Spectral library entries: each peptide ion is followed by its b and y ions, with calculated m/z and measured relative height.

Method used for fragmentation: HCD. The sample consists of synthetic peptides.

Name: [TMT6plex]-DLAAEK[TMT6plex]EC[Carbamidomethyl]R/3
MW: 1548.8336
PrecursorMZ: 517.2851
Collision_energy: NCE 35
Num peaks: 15
175.119 100 y(1)
335.150 62 y(2)
345.197 56 b(1)
411.229 23 y(4)²⁺
458.281 15 b(2)
475.750 5 y(5)²⁺
511.269 20 y(6)²⁺
529.318 24 b(3)
543.832 36 b(6)²⁺
546.787 12 y(7)²⁺
600.355 20 b(4)
603.329 45 y(8)²⁺
608.353 82 b(7)²⁺
688.368 32 b(8)²⁺
729.398 9 b(5)

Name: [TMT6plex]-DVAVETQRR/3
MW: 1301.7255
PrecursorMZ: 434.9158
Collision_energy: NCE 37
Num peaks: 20
166.114 2 y(2)²⁺
175.119 63 y(1)
280.667 18 y(4)²⁺
331.220 4 y(2)
345.197 32 b(1)
394.722 3 y(6)²⁺
430.241 6 y(7)²⁺
444.266 58 b(2)
459.279 6 y(3)
479.775 30 y(8)²⁺
515.303 100 b(3)
560.326 5 y(4)
564.814 6 b(8)²⁺
614.371 30 b(4)
689.369 6 y(5)
743.414 16 b(5)
788.437 3 y(6)
844.461 3 b(6)
859.474 3 y(7)
972.520 3 b(7)

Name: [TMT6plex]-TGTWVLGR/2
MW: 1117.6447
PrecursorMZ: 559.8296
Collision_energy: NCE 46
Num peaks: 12
175.119 100 y(1)
232.140 14 y(2)
331.218 11 b(1)
345.224 8 y(3)
388.239 12 b(2)
444.293 8 y(4)
489.287 64 b(3)
630.372 7 y(5)
675.366 45 b(4)
731.420 3 y(6)
774.435 16 b(5)
788.441 7 y(7)

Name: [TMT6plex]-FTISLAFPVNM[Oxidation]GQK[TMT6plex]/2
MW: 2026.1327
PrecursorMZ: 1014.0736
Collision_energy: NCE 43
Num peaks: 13
376.276 54 y(1)
377.239 77 b(1)
478.286 100 b(2)
504.334 13 y(2)
561.356 36 y(3)
591.370 47 b(3)
678.402 86 b(4)
708.391 1 y(4)
791.486 44 b(5)
822.434 1 y(5)
862.524 54 b(6)
1009.592 15 b(7)
1018.555 2 y(7)

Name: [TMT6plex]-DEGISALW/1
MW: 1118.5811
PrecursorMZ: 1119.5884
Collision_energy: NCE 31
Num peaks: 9
205.097 1 y(1)
318.181 1 y(2)
345.197 18 b(1)
474.240 24 b(2)
531.261 40 b(3)
644.345 54 b(4)
731.377 68 b(5)
802.414 100 b(6)
915.498 72 b(7)

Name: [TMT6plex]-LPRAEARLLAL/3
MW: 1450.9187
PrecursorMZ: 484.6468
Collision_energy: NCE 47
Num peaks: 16
132.102 41 y(1)
203.139 19 y(2)
298.708 20 b(3)²⁺
334.226 4 b(4)²⁺
343.254 100 b(1)
398.748 31 b(5)²⁺
434.266 19 b(6)²⁺
506.817 1 y(9)²⁺
512.317 2 b(7)²⁺
555.343 10 y(10)²⁺
585.408 1 y(5)
656.445 10 y(6)
785.488 4 y(7)
796.488 2 b(5)
856.525 8 y(8)
867.525 4 b(6)

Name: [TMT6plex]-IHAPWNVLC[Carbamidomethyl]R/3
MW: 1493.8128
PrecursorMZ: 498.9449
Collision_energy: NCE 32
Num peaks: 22
175.119 11 y(1)
240.660 45 b(2)²⁺
276.179 24 b(3)²⁺
324.705 20 b(4)²⁺
335.150 9 y(2)
343.254 27 b(1)
417.745 9 b(5)²⁺
424.216 1 y(6)²⁺
448.234 38 y(3)
472.742 47 y(7)²⁺
474.766 25 b(6)²⁺
480.313 86 b(2)
508.261 3 y(8)²⁺
547.302 34 y(4)
551.350 100 b(3)
648.403 1 b(4)
661.345 92 y(5)
834.482 2 b(5)
847.424 49 y(6)
944.477 31 y(7)
948.525 1 b(6)
1015.514 2 y(8)

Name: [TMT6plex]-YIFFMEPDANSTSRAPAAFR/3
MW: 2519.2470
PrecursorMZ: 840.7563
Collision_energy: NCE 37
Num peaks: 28
175.119 42 y(1)
322.187 3 y(2)
393.234 56 b(1)
438.246 2 y(8)²⁺
464.262 1 y(4)
488.770 2 y(9)²⁺
506.318 36 b(2)
532.286 4 y(10)²⁺
561.314 18 y(5)
589.307 3 y(11)²⁺
624.826 100 y(12)²⁺
632.352 17 y(6)
653.386 34 b(3)
682.339 1 y(13)²⁺
730.866 42 y(14)²⁺
795.387 3 y(15)²⁺
800.454 36 b(4)
860.907 8 y(16)²⁺
931.495 19 b(5)
934.441 11 y(17)²⁺
944.959 3 b(14)²⁺
1007.976 18 y(18)²⁺
1060.537 22 b(6)
1064.522 13 b(17)²⁺
1100.041 2 b(18)²⁺
1173.575 5 b(19)²⁺
1248.644 2 y(12)
1272.617 6 b(8)

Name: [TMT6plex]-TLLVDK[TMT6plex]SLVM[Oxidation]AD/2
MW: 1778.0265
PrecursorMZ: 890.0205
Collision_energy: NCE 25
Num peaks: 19
331.218 14 b(1)
352.117 14 y(3)
444.302 19 b(2)
451.186 10 y(4)
557.386 24 b(3)
564.873 14 b(6)²⁺
608.389 10 b(7)²⁺
656.454 14 b(4)
664.931 38 b(8)²⁺
714.466 100 b(9)²⁺
771.481 57 b(5)
787.983 81 b(10)²⁺
823.502 76 b(11)²⁺
1008.560 33 y(7)
1123.587 10 y(8)
1222.655 10 y(9)
1328.855 5 b(8)
1335.739 5 y(10)
1427.924 5 b(9)

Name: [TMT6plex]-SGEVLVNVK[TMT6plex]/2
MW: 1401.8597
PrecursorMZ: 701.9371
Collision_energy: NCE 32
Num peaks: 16
317.202 30 b(1)
374.224 12 b(2)
376.276 87 y(1)
475.344 33 y(2)
503.266 87 b(3)
589.387 88 y(3)
602.335 76 b(4)
688.456 61 y(4)
715.419 100 b(5)
801.540 62 y(5)
814.487 78 b(6)
900.608 38 y(6)
928.530 70 b(7)
1027.599 49 b(8)
1029.651 5 y(7)
1086.672 33 y(8)

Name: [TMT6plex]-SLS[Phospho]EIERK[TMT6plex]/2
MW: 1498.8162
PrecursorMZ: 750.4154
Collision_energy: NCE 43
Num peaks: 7
317.202 78 b(1)
376.276 100 y(1)
387.755 8 y(4)²⁺
430.286 26 b(2)
532.377 28 y(2)
661.419 7 y(3)
774.503 16 y(4)

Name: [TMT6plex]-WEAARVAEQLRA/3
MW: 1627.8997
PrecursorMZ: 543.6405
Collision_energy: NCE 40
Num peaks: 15
246.156 10 y(2)
416.250 25 b(1)
422.237 32 b(5)²⁺
471.772 10 b(6)²⁺
487.299 35 y(4)
507.296 45 y(9)²⁺
542.815 40 y(10)²⁺
545.292 67 b(2)
571.811 83 b(8)²⁺
607.336 15 y(11)²⁺
616.329 100 b(3)
635.841 67 b(9)²⁺
687.366 85 b(4)
692.383 20 b(10)²⁺
786.447 38 y(7)

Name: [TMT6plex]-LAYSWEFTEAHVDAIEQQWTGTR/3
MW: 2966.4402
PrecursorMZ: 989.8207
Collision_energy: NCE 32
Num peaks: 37
175.119 15 y(1)
276.167 3 y(2)
333.188 14 y(3)
343.254 20 b(1)
414.291 20 b(2)
434.236 17 y(4)
577.355 17 b(3)
620.315 20 y(5)
664.387 24 b(4)
748.374 15 y(6)
770.879 47 y(13)²⁺
782.885 84 b(11)²⁺
806.397 14 y(14)²⁺
832.420 50 b(12)²⁺
850.466 31 b(5)
876.432 28 y(7)
889.933 76 b(13)²⁺
921.442 8 y(16)²⁺
925.452 48 b(14)²⁺
979.509 72 b(6)
981.994 21 b(15)²⁺
994.977 6 y(17)²⁺
1005.475 47 y(8)
1046.515 13 b(16)²⁺
1110.544 9 b(17)²⁺
1118.559 22 y(9)
1126.577 21 b(7)
1174.573 9 b(18)²⁺
1189.596 36 y(10)
1227.625 8 b(8)
1304.623 100 y(11)
1313.104 6 y(22)²⁺
1356.667 23 b(9)
1403.691 49 y(12)
1427.704 47 b(10)
1540.750 12 y(13)
1611.787 5 y(14)

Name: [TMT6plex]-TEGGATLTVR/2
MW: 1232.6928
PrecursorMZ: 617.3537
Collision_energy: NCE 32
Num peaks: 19
175.119 100 y(1)
274.187 8 y(2)
331.218 28 b(1)
359.216 2 y(7)²⁺
375.235 5 y(3)
460.260 39 b(2)
488.319 4 y(4)
517.282 5 b(3)
574.303 7 b(4)
589.367 5 y(5)
645.341 22 b(5)
660.404 4 y(6)
717.425 6 y(7)
746.388 42 b(6)
774.447 46 y(8)
859.472 33 b(7)
903.489 33 y(9)
960.520 39 b(8)
1059.588 22 b(9)